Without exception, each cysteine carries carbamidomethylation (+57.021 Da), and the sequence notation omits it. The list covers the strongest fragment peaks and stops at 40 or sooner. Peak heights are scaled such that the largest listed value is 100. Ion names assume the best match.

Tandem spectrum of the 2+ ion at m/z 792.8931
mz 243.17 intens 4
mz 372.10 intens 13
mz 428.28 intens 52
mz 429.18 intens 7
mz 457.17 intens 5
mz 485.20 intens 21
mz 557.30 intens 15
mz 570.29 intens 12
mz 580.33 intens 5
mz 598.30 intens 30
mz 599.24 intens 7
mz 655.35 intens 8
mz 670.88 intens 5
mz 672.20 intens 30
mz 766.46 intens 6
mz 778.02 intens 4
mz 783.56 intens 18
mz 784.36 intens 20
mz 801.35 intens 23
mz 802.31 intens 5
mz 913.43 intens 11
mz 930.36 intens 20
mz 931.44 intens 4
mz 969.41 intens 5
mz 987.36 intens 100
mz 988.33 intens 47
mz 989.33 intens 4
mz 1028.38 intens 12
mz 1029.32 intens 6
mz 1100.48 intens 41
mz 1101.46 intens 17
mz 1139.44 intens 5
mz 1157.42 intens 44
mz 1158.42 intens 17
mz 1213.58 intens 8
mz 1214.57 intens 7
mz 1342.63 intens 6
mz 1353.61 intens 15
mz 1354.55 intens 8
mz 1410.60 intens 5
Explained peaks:
| m/z | ion |
|---|---|
| 428.28 | y4 |
| 557.30 | y5 |
| 672.20 | y6 |
| 801.35 | y7 |
| 930.36 | y8 |
| 987.36 | y9 |
| 1100.48 | y10 |
| 1213.58 | y11 |
| 1342.63 | y12 |
| 243.17 | b2 |
| 372.10 | b3 |
| 485.20 | b4 |
| 598.30 | b5 |
| 655.35 | b6 |
| 913.43 | b8 |
| 1028.38 | b9 |
| 1157.42 | b10 |
| 1353.61 | b12 |
| 1410.60 | b13 |
| 969.41 | y9-H2O |
| 580.33 | b5-H2O |
| 766.46 | b7-H2O |
| 1139.44 | b10-H2O |
| 570.29 | a5 |
| 429.18 | y4 isotope |
| 599.24 | b5 isotope |
| 802.31 | y7 isotope |
| 931.44 | y8 isotope |
| 988.33 | y9 isotope |
| 1029.32 | b9 isotope |
| 1101.46 | y10 isotope |
| 1158.42 | b10 isotope |
| 1214.57 | y11 isotope |
| 1354.55 | b12 isotope |
Best match: LEEILGEEDEPVGR
Reliability: 0.99
Elemental formula: C67H109N17O27; Error: +2.4 ppm; Matched intensity: 92%; Cleavages seen: 11 of 13; Measured neutral mass: 1583.772 Da; Order taken from the database: L1-E2, P11-V12

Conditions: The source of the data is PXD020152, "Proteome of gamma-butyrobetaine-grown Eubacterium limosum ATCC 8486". The origin of the sample is Eubacterium limosum. The peptides result from digestion with trypsin. Acquisition instrument: Orbitrap Fusion. Fragment masses are of low resolution, good to about 0.5 m/z.